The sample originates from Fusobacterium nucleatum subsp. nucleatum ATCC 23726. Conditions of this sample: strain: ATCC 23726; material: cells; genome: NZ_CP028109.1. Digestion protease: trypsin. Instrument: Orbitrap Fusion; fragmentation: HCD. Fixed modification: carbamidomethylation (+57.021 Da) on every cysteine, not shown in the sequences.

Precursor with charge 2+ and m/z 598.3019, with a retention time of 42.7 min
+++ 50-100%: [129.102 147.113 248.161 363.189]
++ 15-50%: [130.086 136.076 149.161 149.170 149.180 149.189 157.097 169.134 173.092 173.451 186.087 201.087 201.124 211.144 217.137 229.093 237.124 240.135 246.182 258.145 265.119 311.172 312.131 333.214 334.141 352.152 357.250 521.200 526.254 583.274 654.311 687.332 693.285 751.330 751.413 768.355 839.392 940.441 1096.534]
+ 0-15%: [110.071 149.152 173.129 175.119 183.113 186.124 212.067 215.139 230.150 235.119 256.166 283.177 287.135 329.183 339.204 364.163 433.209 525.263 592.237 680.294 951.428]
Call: VGVTANAGYDTK (99%)
PTMs: none
Elemental formula: C51H82N14O19
Precursor error: +1.0 ppm
Matched intensity: 54%
Assigned peaks:
  129.102 a2
  130.086 y1-NH3
  136.076 imm Y
  147.113 y1
  157.097 b2
  173.092 internal-TA
  173.129 internal-VT-CO
  183.113 internal-VT-H2O
  186.087 internal-AN
  201.124 internal-VT
  230.150 y2-H2O
  240.135 internal-GVT-H2O
  248.161 y2
  256.166 b3
  258.145 internal-GVT
  287.135 internal-TAN
  329.183 internal-GVTA
  339.204 b4-H2O
  363.189 y3
  525.263 b6-NH3
  526.254 y4
  583.274 y5
  654.311 y6
  751.330 y7-NH3
  768.355 y7
  839.392 y8
  940.441 y9
  1096.534 y11